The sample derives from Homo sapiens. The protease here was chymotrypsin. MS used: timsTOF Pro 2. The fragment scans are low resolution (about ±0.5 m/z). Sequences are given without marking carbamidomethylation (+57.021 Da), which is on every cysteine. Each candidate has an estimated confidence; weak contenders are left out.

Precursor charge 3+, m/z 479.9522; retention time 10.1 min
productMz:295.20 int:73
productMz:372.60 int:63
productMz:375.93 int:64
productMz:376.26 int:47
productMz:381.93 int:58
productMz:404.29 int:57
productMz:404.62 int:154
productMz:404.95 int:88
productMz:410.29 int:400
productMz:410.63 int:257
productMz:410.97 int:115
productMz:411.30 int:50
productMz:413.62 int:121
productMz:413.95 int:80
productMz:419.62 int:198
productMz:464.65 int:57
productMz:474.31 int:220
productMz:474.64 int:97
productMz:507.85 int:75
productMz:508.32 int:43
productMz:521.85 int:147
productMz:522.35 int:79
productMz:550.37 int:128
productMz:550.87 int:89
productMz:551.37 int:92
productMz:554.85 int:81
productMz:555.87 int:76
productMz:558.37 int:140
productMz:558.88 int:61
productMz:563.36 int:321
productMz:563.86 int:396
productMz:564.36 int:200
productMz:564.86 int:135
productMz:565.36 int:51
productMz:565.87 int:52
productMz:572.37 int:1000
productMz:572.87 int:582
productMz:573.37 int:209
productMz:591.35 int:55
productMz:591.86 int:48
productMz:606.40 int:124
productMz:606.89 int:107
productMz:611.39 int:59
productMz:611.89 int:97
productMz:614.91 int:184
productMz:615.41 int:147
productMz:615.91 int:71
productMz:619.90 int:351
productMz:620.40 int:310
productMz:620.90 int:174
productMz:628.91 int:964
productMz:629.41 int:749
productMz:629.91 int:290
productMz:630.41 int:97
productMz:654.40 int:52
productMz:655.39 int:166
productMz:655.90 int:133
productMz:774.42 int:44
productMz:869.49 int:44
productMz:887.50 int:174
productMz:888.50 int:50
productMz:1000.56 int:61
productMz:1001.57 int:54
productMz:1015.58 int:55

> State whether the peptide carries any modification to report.
Negative.

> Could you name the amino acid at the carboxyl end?
Y = tyrosine.

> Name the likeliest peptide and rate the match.
KKISRDKSVTIY, probability 99%

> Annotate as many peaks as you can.
572.37 [b10^2] | 628.91 [b11^2] | 619.90 [b11-H2O^2] | 563.36 [b10-H2O^2] | 474.31 [precursor-H2O^3] | 655.39 [y11^2] | 521.85 [b9^2] | 295.20 [y2] | 591.35 [y10^2]

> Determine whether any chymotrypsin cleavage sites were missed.
There are none.

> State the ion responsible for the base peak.
m/z 572.37 is identified as b10^2, representing the first 10 residues (KKISRDKSVT), charge 2+.

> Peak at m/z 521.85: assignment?
The ion b9^2 gives the peak at m/z 521.85; it corresponds to the first 9 residues (KKISRDKSV), charge 2+.